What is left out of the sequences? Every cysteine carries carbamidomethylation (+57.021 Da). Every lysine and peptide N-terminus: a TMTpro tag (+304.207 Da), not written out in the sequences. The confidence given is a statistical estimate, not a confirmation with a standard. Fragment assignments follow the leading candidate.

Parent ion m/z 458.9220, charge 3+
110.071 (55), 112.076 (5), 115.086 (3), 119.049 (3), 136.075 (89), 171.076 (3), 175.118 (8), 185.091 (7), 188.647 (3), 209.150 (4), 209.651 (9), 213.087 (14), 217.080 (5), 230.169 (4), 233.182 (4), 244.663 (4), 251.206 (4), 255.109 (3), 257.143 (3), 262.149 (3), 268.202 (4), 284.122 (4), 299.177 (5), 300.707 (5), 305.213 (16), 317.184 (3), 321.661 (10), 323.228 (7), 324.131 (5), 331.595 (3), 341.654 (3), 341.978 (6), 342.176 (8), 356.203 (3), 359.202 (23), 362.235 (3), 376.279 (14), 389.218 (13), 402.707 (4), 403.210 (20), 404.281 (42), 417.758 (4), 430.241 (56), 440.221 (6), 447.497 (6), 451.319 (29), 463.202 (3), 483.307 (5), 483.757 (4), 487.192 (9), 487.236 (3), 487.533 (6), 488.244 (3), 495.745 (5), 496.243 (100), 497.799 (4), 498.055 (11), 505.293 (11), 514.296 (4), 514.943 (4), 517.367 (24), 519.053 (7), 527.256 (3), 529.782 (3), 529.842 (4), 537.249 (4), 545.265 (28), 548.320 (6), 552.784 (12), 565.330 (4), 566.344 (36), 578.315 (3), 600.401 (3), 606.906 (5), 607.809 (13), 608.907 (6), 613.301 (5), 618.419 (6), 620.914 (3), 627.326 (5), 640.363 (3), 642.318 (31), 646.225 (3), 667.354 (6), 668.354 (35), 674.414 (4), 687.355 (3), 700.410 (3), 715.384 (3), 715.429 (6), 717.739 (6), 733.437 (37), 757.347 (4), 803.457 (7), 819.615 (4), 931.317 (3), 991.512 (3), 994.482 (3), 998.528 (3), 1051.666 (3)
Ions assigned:
- 175.118: y1+ +R
- 262.149: y2+ +S
- 359.202: y3+ +P
- 430.241: y4+ +A
- 545.265: y5+ +D
- 642.318: y6+ +P
- 321.661: y6++
- 757.347: y7+ +D
- 404.281: b1+ +V
- 517.367: b2+ +L
- 618.419: b3+ +T
- 733.437: b4+ +D
- 342.176: y3-NH3+
- 527.256: y5-H2O+
- 600.401: b3-H2O+
- 715.429: b4-H2O+
- 284.122: internal PDA
- 305.213: intact tag
Suggested sequence: VLTDPDAPSR [near certain, 99%]
Mods: only the fixed ones | Formula: C53[13C]7H100N14[15N]2O20 | Calculated mass: 1373.7475 Da | Precursor error: -2.4 ppm | Matched intensity: 30% | Bonds covered: 9 of 9 | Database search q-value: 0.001 | From protein: Phosphatidylethanolamine-binding protein 1 (PEBP1, P30086) | Measured neutral mass: 1373.744 Da | Stretches of unproven order: none

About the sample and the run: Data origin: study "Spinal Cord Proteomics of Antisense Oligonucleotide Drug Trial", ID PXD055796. The analysed material came from Homo sapiens. Sample details: run type: fraction series; material: spinal cord tissue; extract: high-pH reversed-phase peptide fraction; fraction: 58. Proteins were subjected to digestion with trypsin. Fragmentation by HCD; spectra measured on Orbitrap Astral.